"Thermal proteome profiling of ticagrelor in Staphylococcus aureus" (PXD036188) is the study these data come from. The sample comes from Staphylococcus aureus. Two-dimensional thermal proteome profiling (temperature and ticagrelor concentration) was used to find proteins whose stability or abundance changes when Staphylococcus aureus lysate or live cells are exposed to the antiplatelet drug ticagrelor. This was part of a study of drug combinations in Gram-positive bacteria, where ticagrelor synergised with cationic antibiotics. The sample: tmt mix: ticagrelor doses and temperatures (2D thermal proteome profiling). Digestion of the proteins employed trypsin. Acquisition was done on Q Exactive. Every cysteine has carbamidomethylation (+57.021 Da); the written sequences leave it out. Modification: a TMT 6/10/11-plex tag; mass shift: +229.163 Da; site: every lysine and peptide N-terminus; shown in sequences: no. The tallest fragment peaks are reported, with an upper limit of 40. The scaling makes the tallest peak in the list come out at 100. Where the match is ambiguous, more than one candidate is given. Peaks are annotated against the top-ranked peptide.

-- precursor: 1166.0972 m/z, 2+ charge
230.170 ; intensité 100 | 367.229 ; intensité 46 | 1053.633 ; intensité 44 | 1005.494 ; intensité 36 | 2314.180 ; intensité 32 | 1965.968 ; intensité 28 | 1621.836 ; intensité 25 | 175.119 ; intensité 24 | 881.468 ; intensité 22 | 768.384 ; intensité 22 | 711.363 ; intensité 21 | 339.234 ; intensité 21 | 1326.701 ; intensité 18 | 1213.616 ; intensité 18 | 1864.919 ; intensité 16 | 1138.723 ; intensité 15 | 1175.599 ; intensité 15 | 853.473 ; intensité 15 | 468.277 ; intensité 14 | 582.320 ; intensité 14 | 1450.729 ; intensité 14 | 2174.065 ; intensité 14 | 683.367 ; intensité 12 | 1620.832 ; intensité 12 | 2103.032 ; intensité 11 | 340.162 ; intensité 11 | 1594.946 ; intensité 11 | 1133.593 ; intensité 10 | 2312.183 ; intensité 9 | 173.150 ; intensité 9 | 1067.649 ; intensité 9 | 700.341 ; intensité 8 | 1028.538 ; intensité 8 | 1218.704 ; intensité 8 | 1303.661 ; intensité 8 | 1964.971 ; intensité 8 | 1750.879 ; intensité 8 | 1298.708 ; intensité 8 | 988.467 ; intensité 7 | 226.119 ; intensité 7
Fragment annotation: 175.12: y1 | 226.12: int(PQ) | 230.17: whole tag | 339.23: a1 | 340.16: int(PQN) | 367.23: b1 | 468.28: b2 | 582.32: b3 | 683.37: a4 | 700.34: int(PQNFNV) | 711.36: b4 | 768.38: b5 | 853.47: a6 | 881.47: b6 | 988.47: y8-NH3 | 1005.49: y8 | 1028.54: b7 | 1175.60: y10 | 1213.62: b9 | 1298.71: a10 | 1303.66: y11 | 1326.70: b10 | 1450.73: y12 | 1620.83: y14 | 1964.97: y17
Best candidate: HTNEGIFQGLPQNFNVMR (99%)
PTMs: only the fixed ones
Explained intensity: 66%
Backbone bonds with an ion: 11 of 17
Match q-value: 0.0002
Order taken from the database: P11-M17